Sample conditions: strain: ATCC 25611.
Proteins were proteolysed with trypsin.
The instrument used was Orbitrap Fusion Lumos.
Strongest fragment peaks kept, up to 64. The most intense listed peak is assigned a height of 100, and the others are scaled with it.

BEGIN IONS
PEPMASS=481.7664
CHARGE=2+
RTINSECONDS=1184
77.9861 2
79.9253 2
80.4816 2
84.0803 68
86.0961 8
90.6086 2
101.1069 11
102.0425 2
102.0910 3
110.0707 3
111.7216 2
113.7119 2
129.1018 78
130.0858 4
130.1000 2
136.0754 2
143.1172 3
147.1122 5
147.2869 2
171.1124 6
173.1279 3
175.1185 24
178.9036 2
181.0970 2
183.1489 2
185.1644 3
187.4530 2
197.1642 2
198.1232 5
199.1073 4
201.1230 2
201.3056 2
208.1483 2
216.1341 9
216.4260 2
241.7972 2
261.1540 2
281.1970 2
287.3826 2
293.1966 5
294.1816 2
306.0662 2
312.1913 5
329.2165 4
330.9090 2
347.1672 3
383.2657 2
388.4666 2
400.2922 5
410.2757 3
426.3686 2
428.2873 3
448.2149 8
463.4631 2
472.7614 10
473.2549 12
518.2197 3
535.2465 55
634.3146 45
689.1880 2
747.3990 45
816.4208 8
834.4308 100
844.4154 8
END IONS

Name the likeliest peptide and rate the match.
KSLVSTGDR
ID confidence: 99%

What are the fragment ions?
175.1185 (y_1); 347.1672 (y_3); 448.2149 (y_4); 535.2465 (y_5); 634.3146 (y_6); 747.3990 (y_7); 834.4308 (y_8); 216.1341 (b_2); 329.2165 (b_3); 428.2873 (b_4); 518.2197 (y_5-NH3); 816.4208 (y_8-H2O); 198.1232 (b_2-H2O); 199.1073 (b_2-NH3); 312.1913 (b_3-NH3); 410.2757 (b_4-H2O); 101.1069 (a_1); 400.2922 (a_4); 472.7614 (p-H2O++); 473.2549 (p-NH3++); 173.1279 (internal SL-CO); 201.1230 (internal SL); 84.0803 (Imm-K-NH3); 86.0961 (Imm-L/I)

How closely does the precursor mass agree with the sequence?
Calculated m/z: 481.7669; error: -1.0 ppm.

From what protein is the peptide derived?
Peptide chain release factor 1 (prfA, A0A0H5B103), residues 307 to 315.

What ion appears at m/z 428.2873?
The m/z 428.2873 peak is b_4, meaning the first 4 residues (KSLV), charge 1+.